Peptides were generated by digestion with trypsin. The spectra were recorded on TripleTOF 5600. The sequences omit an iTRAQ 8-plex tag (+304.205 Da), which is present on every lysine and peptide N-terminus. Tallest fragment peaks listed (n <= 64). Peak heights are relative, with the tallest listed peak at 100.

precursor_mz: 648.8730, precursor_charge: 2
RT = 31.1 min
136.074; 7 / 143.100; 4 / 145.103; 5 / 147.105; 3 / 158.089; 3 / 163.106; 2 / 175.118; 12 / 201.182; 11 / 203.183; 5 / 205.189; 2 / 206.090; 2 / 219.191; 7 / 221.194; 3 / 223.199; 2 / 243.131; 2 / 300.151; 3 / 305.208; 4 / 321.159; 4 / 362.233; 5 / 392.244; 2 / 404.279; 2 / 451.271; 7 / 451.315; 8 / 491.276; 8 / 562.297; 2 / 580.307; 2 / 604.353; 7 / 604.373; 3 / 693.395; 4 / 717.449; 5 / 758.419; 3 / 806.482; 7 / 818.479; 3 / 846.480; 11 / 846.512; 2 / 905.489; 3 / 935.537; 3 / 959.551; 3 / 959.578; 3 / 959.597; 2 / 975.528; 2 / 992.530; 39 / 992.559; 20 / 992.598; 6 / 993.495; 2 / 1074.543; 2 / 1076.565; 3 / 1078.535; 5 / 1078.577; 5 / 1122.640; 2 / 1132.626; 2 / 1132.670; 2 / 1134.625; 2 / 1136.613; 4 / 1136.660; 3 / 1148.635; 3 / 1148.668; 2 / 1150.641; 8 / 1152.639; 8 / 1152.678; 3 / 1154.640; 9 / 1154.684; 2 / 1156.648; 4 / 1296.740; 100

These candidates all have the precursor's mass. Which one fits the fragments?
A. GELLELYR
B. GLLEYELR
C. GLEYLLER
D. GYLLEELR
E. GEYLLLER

Candidate A. For the b and y ions, the match counts are 13 for A, 6 for B, 6 for C, 4 for D and 6 for E.

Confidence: 99%
Fragment annotation: 136.07 is imm(Y); 175.12 is y1; 321.16 is y2-NH3; 362.23 is b1; 451.27 is y3; 491.28 is b2; 562.30 is y4-H2O; 580.31 is y4; 604.35 is b3; 693.40 is y5; 717.45 is b4; 806.48 is y6; 846.48 is b5; 935.54 is y7; 959.58 is b6; 1122.64 is b7